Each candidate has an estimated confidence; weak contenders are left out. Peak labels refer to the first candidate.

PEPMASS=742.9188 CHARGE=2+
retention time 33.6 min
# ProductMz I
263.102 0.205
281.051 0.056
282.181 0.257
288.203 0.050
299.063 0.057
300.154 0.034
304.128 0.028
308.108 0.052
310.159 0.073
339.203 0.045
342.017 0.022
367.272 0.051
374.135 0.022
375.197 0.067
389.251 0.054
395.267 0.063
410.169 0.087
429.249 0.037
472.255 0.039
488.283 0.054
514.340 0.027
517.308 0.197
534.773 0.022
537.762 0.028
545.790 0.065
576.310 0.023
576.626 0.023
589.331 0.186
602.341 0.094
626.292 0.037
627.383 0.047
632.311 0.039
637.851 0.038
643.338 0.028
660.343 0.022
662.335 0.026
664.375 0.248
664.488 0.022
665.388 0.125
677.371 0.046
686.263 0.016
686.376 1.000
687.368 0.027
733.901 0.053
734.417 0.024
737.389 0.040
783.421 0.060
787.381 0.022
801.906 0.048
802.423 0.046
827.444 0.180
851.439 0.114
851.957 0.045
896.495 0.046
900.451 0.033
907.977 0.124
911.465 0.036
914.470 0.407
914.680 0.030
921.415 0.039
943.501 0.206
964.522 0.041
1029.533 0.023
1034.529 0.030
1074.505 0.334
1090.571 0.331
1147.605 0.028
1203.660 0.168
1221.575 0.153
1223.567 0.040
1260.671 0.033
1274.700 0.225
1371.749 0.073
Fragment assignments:
| m/z | ion |
|---|---|
| 375.197 | y3 |
| 488.283 | y4 |
| 589.331 | y5 |
| 943.501 | y6 |
| 472.255 | y6^2+ |
| 1090.571 | y7 |
| 545.790 | y7^2+ |
| 1203.660 | y8 |
| 1274.700 | y9 |
| 637.851 | y9^2+ |
| 1371.749 | y10 |
| 686.376 | y10^2+ |
| 282.181 | b3 |
| 395.267 | b4 |
| 677.371 | y10-H2O^2+ |
| 367.272 | a4 |
| 429.249 | PALF internal |
| 783.421 | PALFK(+226.08) internal |
Match: IPALFK(+226.08)TIEAR
Match probability: 90%
Modifications: biotinylation on K6
Calculated mass: 1483.8221 Da
Share of listed intensity explained: 44%
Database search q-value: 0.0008
Stretches of unproven order: E9-R11

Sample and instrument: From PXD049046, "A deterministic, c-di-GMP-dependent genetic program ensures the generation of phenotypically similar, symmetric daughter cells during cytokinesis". Taxonomy: Myxococcus xanthus. The study asks how the diguanylate cyclase DmxA is recruited to the cell division site in Myxococcus xanthus and how its cytokinesis-timed c-di-GMP burst yields phenotypically similar daughter cells. Proximity labelling with miniTurbo-tagged baits (DmxA, FtsK) versus an sfGFP-miniTurbo control was used in cephalexin-treated cells to find divisome partners. The digesting enzyme was trypsin. Spectra from Orbitrap Exploris 480, fragmentation method HCD.